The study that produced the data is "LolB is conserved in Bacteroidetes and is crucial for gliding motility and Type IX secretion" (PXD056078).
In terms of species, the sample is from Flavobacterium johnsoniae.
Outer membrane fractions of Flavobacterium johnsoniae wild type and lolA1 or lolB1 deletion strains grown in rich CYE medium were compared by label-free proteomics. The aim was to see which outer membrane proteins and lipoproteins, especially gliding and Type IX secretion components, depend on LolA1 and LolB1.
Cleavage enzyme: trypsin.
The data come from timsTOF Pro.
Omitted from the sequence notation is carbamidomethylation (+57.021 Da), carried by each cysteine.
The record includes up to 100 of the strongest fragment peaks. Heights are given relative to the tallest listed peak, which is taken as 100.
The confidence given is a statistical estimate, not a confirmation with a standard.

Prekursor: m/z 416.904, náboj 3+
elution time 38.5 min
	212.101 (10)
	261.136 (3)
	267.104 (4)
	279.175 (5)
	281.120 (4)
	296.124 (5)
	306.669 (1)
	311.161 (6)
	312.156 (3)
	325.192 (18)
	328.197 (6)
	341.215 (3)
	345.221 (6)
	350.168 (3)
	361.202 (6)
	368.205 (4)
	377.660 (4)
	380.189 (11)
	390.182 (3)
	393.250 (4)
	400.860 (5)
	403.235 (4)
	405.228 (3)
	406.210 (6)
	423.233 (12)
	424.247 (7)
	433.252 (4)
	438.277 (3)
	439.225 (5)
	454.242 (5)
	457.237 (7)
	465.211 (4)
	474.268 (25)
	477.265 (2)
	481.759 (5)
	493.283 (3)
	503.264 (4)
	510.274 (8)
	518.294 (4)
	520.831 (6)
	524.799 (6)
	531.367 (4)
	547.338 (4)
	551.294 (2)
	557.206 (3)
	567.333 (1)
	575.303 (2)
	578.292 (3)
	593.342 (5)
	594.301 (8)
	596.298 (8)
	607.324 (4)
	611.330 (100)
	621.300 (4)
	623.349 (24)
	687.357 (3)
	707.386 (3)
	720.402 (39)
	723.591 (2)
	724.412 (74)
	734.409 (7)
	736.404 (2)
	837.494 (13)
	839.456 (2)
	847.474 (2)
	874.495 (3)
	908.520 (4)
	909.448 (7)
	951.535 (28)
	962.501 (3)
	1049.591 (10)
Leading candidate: SIPNILHEIGR (prob. 90%)
Chemical formula: C55H93N17O16 | Monoisotopic mass: 1247.6986 Da | Share of listed intensity explained: 47% | Bond coverage: 7 of 10 | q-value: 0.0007 | Observed mass: 1247.690 Da
Peak labels:
int. PN 212.101
y3-NH3 328.197
y3 345.221
y4-NH3 457.237
y4 474.268
y9(2+) 524.799
y5-NH3 594.301
y5 611.330
y6-NH3 707.386
y6 724.412
y7 837.494
y8 951.535